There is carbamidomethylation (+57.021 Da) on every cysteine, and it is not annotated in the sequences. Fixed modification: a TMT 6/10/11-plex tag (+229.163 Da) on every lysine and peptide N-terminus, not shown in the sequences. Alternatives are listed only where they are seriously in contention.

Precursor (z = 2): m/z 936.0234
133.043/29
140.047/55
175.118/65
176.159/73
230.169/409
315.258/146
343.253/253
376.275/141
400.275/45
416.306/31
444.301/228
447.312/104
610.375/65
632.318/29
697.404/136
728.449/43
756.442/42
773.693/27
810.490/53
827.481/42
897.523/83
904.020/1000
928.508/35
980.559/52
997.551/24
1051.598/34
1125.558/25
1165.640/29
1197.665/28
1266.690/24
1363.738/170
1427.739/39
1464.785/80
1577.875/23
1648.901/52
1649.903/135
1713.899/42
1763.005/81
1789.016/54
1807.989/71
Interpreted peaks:
mz,ion
376.275,y1
447.312,y2
610.375,y3
697.404,y4
810.490,y5
897.523,y6
1427.739,y11
343.253,b1
444.301,b2
756.442,b5
827.481,b6
980.559,y7-CH4SO
1051.598,y8-CH4SO
1165.640,y9-CH4SO
1266.690,y10-CH4SO
1363.738,y11-CH4SO
1464.785,y12-CH4SO
997.551,b8-CH4SO
1197.665,b10-CH4SO
315.258,a1
416.306,a2
728.449,a5
904.020,precursor-CH4SO++
230.169,whole tag
ID: ITPTNAM[Oxidation]SISYAK [high]
Modified residues: oxidation on M7
Chemical formula: C77[13C]8H141N17[15N]2O25S
Precursor mass error: +2.5 ppm
Share of listed intensity explained: 79%
Bonds covered: 10 of 12
Protein match: RRM domain-containing protein (NEMVEDRAFT_v1g85286, A7RKX3)
Residues: 196-208

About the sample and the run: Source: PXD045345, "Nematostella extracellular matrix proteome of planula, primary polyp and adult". Organism: Nematostella vectensis. Experimental condition: material: decellularized mesoglea (extracellular matrix). The proteins were cleaved with trypsin. Instrument used: Q Exactive.